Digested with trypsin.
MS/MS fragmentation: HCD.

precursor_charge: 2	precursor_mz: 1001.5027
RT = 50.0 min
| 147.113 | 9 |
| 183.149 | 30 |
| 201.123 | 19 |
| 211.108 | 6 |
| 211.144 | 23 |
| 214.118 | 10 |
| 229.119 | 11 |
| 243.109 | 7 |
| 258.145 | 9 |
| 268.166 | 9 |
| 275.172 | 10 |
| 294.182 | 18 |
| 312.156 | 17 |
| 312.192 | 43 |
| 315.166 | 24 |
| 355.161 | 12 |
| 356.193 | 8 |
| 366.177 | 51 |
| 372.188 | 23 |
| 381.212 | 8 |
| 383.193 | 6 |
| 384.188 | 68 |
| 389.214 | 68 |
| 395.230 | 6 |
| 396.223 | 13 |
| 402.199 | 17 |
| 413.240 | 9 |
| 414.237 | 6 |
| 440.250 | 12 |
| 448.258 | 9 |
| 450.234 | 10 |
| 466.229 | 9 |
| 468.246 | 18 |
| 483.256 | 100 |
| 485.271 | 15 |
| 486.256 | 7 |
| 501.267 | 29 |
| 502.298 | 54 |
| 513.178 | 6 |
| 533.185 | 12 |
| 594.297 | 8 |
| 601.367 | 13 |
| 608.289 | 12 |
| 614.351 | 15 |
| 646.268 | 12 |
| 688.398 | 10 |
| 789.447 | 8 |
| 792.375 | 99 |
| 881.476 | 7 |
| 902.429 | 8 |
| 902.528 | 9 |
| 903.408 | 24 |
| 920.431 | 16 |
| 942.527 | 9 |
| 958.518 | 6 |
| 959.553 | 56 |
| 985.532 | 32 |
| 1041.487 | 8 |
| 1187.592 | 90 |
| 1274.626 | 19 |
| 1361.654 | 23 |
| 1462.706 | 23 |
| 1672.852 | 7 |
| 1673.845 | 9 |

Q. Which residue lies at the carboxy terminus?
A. Lysine [K].

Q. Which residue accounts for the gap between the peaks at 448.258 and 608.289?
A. Peak-to-peak difference 160.031; matches cysteine (C) with carbamidomethylation, residue mass 160.031.

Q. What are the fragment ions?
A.
m/z 147.11: y1+
m/z 448.26: y4+
m/z 608.29: y5+
m/z 792.38: y7+
m/z 920.43: y8+
m/z 1187.59: y11+
m/z 594.30: y11++
m/z 1274.63: y12+
m/z 1361.65: y13+
m/z 1462.71: y14+
m/z 1672.85: y16+
m/z 229.12: b2+
m/z 902.43: y8-H2O+
m/z 903.41: y8-NH3+
m/z 211.11: b2-H2O+
m/z 312.16: b3-H2O+
m/z 201.12: a2+
m/z 268.17: int. PGI
m/z 294.18: int. TPL-H2O
m/z 312.19: int. TPL
m/z 396.22: int. PGIQ
m/z 413.24: int. TPLT
m/z 486.26: int. PLTSS
m/z 533.19: int. PSC[Carbamidomethyl]GM
m/z 646.27: int. PSC[Carbamidomethyl]GMI
m/z 1673.85: y16+ isotope

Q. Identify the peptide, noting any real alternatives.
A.
* EVTPLTSSPGIQPSC[Carbamidomethyl]GMIK, probability 0.99